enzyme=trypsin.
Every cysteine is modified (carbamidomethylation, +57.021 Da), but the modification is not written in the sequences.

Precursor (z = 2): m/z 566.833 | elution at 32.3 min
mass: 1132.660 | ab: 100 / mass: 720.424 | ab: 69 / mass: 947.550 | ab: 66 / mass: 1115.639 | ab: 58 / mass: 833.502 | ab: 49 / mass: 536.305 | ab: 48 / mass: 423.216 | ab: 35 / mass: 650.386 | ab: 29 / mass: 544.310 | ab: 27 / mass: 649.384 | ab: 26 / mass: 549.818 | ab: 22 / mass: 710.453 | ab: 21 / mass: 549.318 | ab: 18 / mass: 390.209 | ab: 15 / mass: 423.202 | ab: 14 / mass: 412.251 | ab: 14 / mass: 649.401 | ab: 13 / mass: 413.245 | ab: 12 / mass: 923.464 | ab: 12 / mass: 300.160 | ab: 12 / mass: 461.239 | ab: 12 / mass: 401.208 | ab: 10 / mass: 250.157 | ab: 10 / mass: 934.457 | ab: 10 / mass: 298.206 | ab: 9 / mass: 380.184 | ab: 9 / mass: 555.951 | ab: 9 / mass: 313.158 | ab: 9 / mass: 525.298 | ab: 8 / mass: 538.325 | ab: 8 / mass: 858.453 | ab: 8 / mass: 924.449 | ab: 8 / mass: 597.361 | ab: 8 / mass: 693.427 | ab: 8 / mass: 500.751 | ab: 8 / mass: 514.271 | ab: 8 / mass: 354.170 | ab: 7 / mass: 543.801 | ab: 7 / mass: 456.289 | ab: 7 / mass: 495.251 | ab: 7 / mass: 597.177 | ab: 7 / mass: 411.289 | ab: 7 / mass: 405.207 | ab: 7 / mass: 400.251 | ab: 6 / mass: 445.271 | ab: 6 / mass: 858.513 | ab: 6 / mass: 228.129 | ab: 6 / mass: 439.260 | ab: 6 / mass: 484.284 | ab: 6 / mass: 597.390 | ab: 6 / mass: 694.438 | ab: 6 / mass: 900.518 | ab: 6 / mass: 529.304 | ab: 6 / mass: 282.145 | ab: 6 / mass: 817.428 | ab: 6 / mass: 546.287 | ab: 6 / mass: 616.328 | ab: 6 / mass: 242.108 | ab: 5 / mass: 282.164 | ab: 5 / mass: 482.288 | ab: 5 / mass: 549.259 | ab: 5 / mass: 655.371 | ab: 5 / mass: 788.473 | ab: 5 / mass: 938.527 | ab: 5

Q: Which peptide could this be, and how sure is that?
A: {"GKNIALIFEK": "high", "GKNIALLFEK": "very low"}
These differ only by I and L, which have the same mass.

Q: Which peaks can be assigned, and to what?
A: b3 (300.160); y3-H2O (405.207); internal NIAL (412.251); b4 (413.245); y3 (423.216); a5 (456.289); b5 (484.284); y4 (536.305); y9²⁺ (538.325); b6 (597.361); y5 (649.384); b7-NH3 (693.427); b7 (710.453); y6 (720.424); y7 (833.502); y8 (947.550); precursor (1132.660)

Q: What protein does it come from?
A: Ornithine carbamoyltransferase (argI, Q8XCB8, Escherichia coli), residues 45 to 54.

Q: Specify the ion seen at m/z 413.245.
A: m/z 413.245 is due to b4, that is, the first 4 residues (GKNI), charge 1+.